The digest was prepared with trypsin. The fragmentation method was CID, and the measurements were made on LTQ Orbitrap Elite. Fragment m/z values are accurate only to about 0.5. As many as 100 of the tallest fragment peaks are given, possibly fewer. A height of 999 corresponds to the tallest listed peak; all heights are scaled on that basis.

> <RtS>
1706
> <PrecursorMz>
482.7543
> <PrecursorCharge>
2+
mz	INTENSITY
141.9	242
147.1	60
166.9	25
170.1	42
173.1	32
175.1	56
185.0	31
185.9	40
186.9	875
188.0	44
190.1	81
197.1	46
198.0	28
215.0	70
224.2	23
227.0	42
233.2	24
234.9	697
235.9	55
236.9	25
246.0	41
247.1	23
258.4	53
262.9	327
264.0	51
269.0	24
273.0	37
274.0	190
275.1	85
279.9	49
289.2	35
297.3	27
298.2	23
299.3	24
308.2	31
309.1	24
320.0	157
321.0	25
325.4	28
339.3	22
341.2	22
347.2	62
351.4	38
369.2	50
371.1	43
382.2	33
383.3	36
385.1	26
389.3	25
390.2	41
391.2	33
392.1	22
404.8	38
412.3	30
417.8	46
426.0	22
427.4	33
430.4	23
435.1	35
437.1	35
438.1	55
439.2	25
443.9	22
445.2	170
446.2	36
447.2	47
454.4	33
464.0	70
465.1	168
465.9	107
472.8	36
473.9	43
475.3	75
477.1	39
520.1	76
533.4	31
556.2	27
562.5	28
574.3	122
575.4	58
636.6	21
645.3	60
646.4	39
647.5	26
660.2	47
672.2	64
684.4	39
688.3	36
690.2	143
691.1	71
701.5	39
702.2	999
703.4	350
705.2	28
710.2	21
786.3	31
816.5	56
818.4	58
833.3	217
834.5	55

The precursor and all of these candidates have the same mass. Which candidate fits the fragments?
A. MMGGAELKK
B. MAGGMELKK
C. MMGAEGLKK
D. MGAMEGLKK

C.

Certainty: high
Identified fragments: y1 (147.1), a2 (234.9), b2 (262.9), y2 (275.1), b3 (320.0), y4 (445.2), y4 iso1 (446.2), b5 (520.1), y5-H2O (556.2), y5 (574.3), y5 iso1 (575.4), y6 (645.3), b7-H2O (672.2), b7 (690.2), b7 iso1 (691.1), y7 (702.2), y7 iso1 (703.4), y8 (833.3), y8 iso1 (834.5)